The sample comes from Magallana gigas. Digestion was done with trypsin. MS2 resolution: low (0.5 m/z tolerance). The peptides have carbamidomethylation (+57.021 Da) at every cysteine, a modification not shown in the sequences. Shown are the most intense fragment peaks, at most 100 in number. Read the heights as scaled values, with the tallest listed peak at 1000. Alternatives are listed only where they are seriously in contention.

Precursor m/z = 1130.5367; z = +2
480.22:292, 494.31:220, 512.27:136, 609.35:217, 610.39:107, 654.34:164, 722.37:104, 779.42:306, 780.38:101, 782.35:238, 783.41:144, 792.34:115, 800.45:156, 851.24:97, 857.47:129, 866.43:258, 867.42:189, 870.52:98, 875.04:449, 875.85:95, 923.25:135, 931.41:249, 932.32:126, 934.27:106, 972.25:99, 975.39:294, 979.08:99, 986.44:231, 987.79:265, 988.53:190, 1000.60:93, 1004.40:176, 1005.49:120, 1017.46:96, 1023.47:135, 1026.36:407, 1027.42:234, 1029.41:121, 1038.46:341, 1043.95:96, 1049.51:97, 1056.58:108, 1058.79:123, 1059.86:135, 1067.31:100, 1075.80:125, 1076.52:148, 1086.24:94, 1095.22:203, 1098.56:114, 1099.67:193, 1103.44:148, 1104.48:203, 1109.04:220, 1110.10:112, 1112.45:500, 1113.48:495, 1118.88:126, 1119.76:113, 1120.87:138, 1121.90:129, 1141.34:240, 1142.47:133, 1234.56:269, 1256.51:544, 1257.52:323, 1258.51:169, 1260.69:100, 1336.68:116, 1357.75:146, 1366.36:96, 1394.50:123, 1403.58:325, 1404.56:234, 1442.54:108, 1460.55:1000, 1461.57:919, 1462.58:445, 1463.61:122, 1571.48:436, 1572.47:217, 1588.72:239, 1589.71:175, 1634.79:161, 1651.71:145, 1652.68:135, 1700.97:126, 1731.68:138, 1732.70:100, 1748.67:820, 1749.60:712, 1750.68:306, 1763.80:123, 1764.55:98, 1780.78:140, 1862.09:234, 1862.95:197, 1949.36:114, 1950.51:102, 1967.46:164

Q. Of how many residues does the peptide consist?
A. 20 residues in total.

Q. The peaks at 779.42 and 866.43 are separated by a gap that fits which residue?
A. The separation is 87.01, consistent with serine (S) at residue mass 87.03.

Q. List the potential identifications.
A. LATIICQGFDDCSGLESVFK 0.99

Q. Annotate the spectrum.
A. 480.22 (y4); 609.35 (y5); 722.37 (y6); 779.42 (y7); 866.43 (y8); 1026.36 (y9); 1141.34 (y10); 1256.51 (y11); 1403.58 (y12); 1460.55 (y13); 1588.72 (y14); 1748.67 (y15); 875.04 (y15^2); 931.41 (y16^2); 1038.46 (y18^2); 512.27 (b5); 800.45 (b7); 857.47 (b8); 1004.40 (b9); 1234.56 (b11); 1394.50 (b12); 1651.71 (b15); 1780.78 (b16); 1731.68 (y15-NH3); 494.31 (b5-H2O); 654.34 (b6-H2O); 782.35 (b7-H2O); 986.44 (b9-H2O); 1763.80 (b16-NH3); 610.39 (y5 isotope); 780.38 (y7 isotope); 1005.49 (b9 isotope); 1027.42 (y9 isotope); 1142.47 (y10 isotope); 1257.52 (y11 isotope); 1404.56 (y12 isotope); 1461.57 (y13 isotope); 1589.71 (y14 isotope); 1652.68 (b15 isotope); 1732.70 (y15-NH3 isotope); 1749.60 (y15 isotope)

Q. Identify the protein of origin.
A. Dynein beta chain, ciliary (CGI_10005381, K1PAG1), residues 502 to 521 (shared; other genes: 1).

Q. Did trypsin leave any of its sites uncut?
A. Zero missed sites.

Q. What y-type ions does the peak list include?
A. y4, y5, y6, y7, y8, y9, y10, y11, y12, y13, y14, y15, y16 and y18.

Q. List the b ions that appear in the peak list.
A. b5, b7, b8, b9, b11, b12, b15 and b16.